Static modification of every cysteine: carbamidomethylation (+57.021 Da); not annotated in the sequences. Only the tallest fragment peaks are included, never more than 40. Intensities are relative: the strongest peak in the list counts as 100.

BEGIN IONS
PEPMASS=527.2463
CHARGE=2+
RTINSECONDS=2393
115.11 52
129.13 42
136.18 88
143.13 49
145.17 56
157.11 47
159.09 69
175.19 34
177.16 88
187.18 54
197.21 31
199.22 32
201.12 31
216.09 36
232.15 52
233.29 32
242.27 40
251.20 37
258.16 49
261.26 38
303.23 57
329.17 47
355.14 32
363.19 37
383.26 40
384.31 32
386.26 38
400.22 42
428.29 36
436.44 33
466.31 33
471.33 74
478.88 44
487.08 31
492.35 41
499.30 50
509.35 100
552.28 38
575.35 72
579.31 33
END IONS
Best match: AAVGEAAYSGSA [90%]
Mods: none; Molecular formula: C44H68N12O18; Monoisotopic mass: 1052.4775 Da; Error: +0.6 ppm; Explained intensity: 22%; From protein: 6-aminohexanoate-cyclic-dimer hydrolase (DR_0235, Q9RXS1); Position in protein: 550-561; Organism: Deinococcus radiodurans; Precursor neutral mass: 1052.478 Da
What each peak is:
y2	177.16
Y immonium	136.18
a2	115.11
b6	499.30
b2	143.13
b3	242.27
b5	428.29

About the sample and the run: Proteolysis: trypsin. Tandem mass spectra were obtained by HCD. Low-resolution MS/MS; allow 0.5 m/z on fragment masses.